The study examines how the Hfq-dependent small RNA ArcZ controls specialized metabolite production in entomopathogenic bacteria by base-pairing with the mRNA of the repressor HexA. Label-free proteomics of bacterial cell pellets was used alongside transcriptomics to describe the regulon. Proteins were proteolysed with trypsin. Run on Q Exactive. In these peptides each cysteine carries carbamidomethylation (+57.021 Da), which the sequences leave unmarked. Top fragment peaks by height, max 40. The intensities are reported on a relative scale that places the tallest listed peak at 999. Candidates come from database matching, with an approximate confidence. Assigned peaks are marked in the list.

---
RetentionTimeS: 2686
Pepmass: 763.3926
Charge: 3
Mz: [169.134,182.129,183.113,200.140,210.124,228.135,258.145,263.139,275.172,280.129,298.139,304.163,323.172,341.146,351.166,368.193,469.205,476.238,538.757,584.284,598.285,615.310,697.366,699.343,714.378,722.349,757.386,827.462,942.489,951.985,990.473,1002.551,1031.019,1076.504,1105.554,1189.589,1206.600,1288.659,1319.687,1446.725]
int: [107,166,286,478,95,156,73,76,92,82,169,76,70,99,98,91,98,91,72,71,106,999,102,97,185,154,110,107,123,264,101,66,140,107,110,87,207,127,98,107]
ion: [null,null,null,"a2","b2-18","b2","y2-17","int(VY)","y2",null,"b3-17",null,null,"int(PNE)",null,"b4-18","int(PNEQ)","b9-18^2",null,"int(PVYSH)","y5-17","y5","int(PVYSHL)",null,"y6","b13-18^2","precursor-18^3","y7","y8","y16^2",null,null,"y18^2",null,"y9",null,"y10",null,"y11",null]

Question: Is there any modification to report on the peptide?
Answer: Nope.

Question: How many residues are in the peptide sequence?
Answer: It has 20 residues.

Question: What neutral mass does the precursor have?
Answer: It comes to 2287.156 Da, via (m/z − 1.00728) × 3.

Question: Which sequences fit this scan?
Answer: QVSAPVYSHLTYDIVPNEQK (99%)

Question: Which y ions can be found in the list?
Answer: y2, y5, y6, y7, y8, y9, y10, y11, y16 and y18.

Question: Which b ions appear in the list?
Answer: b2.

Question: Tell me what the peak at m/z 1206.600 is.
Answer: Ion y10 is the peak at m/z 1206.600: the last 10 residues (TYDIVPNEQK), charge 1+.

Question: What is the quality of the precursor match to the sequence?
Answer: That is an error of +3.3 ppm, since the calculated m/z is 763.3901.